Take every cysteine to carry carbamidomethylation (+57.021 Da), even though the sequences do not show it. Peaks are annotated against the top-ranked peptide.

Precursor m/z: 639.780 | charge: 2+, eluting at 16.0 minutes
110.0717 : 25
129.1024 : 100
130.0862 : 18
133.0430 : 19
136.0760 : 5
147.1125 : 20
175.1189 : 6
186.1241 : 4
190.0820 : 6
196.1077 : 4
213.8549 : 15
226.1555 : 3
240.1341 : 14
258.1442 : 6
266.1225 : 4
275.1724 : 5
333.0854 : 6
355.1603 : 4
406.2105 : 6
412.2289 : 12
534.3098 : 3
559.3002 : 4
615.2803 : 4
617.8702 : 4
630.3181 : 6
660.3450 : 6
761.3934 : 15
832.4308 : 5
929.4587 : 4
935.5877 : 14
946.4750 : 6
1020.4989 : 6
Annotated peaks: 147.1125 -> y1 +K, 275.1724 -> y2 +Q, 412.2289 -> y3 +H, 559.3002 -> y4 +F, 660.3450 -> y5 +T, 761.3934 -> y6 +T, 832.4308 -> y7 +A, 946.4750 -> y8 +N, 333.0854 -> b3 +DGC, 129.1024 -> y1-H2O, 130.0862 -> y1-NH3, 258.1442 -> y2-NH3, 110.0717 -> immonium H, 133.0430 -> immonium C(cam)
Assignment: DGCNATTFHQK (99%)
Modified residues: only the fixed ones
Elemental formula: C52H79N17O19S
Monoisotopic mass: 1277.5459 Da
Bond coverage: 8 of 10
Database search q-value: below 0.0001
Neutral mass: 1277.545 Da

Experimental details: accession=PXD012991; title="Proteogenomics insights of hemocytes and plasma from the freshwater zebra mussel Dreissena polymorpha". Sample origin: Dreissena polymorpha. Proteins were subjected to digestion with trypsin. Acquisition was done on Q Exactive.